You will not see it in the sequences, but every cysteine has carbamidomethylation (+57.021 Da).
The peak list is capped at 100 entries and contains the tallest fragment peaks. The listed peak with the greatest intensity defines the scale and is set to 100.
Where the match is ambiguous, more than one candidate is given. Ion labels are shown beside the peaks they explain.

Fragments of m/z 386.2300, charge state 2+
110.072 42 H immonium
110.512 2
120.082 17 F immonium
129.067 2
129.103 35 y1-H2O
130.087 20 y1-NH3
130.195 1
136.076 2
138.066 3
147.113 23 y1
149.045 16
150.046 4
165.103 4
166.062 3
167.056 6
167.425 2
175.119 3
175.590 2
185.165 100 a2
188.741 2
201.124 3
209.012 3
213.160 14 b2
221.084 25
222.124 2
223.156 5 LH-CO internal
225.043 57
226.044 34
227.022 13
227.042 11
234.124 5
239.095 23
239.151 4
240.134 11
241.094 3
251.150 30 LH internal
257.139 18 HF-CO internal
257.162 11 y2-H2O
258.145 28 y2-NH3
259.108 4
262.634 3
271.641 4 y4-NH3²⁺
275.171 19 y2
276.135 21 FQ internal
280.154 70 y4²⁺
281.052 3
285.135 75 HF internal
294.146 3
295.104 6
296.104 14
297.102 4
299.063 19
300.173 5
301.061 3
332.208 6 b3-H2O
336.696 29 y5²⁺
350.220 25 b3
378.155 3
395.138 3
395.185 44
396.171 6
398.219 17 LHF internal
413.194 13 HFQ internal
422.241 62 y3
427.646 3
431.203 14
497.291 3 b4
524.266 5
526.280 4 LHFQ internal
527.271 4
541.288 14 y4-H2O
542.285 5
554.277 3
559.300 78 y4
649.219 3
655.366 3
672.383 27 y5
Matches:
1) VLHFQK	98%
Modifications: none
Calculated monoisotopic mass: 770.4439 Da
Precursor mass error: +2.0 ppm
Share of listed intensity explained: 67%
Bond coverage: 5 of 5
Protein: Translation initiation factor eIF2B subunit epsilon (EIF2B5, Q13144)
Protein positions: 212-217
Order not shown by the fragments: none

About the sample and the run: This one is from Homo sapiens. Protein cleavage by trypsin. MS/MS fragmentation: HCD.